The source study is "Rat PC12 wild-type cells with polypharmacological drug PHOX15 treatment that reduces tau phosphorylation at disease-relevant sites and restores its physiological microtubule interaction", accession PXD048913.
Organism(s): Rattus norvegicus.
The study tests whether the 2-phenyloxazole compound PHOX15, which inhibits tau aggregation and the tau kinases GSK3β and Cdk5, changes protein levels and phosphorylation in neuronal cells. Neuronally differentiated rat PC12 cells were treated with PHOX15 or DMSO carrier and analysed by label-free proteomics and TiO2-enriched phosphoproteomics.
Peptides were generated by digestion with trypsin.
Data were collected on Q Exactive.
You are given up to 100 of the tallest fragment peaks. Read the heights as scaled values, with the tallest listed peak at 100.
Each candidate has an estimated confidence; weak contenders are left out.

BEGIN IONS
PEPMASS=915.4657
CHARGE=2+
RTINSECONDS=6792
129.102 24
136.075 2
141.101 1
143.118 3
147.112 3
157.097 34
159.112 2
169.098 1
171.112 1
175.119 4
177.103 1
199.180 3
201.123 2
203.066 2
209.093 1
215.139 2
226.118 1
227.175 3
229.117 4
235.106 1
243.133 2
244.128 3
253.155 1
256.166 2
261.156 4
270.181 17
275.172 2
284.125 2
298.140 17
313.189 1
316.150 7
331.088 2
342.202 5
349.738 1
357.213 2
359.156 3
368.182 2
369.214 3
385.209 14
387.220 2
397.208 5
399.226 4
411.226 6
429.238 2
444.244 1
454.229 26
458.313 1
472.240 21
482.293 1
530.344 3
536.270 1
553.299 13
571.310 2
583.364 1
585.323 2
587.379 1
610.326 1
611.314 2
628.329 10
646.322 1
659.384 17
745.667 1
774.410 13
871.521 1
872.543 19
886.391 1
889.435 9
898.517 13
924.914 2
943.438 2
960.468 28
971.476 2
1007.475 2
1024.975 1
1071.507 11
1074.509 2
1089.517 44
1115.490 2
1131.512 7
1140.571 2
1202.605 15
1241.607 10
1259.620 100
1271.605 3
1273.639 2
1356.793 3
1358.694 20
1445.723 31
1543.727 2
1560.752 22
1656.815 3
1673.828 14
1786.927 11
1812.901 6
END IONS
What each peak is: 129.102 -> a1, 143.118 -> int GI-CO, 147.112 -> y1, 157.097 -> b1, 171.112 -> int GI, 201.123 -> int LD-CO, 203.066 -> int DS, 215.139 -> int IE-CO, 229.117 -> int LD, 243.133 -> int IE, 244.128 -> y2-NH3, 261.156 -> y2, 270.181 -> b2, 298.140 -> int LDS-H2O, 316.150 -> int LDS, 357.213 -> a3, 359.156 -> int DSVG, 385.209 -> b3, 399.226 -> int VGIE, 444.244 -> a4, 454.229 -> b4-H2O, 472.240 -> b4, 530.344 -> y4, 553.299 -> b5-H2O, 571.310 -> b5, 610.326 -> b6-H2O, 628.329 -> b6, 659.384 -> y5, 774.410 -> y6, 889.435 -> y7, 943.438 -> y8-NH3, 960.468 -> y8, 1071.507 -> y9-H2O, 1089.517 -> y9, 1202.605 -> y10, 1241.607 -> y11-H2O, 1259.620 -> y11, 1358.694 -> y12, 1445.723 -> y13, 1543.727 -> y14-NH3, 1560.752 -> y14, 1656.815 -> y15-NH3, 1673.828 -> y15
Match: [+43.0058]-ILDSVGIEADDERLNK
Conf.: 0.85
Other contenders: something unlisted (0.15)
Modifications: carbamylation on the N-terminus
Molecular formula: C76H128N22O30
Precursor mass error: +0.1 ppm
Share of listed intensity explained: 79%
Observed mass: 1828.917 Da